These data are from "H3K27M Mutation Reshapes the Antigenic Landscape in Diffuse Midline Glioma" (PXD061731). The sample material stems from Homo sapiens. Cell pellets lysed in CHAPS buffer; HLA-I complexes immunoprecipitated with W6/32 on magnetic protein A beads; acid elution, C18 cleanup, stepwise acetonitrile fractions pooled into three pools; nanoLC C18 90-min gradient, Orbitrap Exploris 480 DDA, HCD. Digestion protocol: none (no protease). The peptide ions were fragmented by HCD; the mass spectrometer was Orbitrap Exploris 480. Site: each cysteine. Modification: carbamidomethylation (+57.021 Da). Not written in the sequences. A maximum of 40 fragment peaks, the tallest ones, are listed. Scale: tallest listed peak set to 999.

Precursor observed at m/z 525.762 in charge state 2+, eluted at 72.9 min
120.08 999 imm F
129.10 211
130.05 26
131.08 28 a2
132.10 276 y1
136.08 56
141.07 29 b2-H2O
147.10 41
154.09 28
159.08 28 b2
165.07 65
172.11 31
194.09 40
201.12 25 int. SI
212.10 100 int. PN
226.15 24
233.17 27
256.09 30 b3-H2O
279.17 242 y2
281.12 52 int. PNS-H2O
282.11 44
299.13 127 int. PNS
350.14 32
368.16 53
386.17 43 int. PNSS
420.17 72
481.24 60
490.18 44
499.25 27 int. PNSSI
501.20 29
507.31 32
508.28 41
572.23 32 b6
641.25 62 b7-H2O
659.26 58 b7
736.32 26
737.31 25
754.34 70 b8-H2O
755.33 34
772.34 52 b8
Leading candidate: ASDPNSSIFL
Estimated probability: 99%
Modifications: none
Monoisotopic mass: 1049.5029 Da
Share of listed intensity explained: 69%
Cleavages seen: 5 of 9
Protein's organism: Homo sapiens
Neutral mass: 1049.509 Da
Order not fixed by the main ion series: A1-S2, D3-S6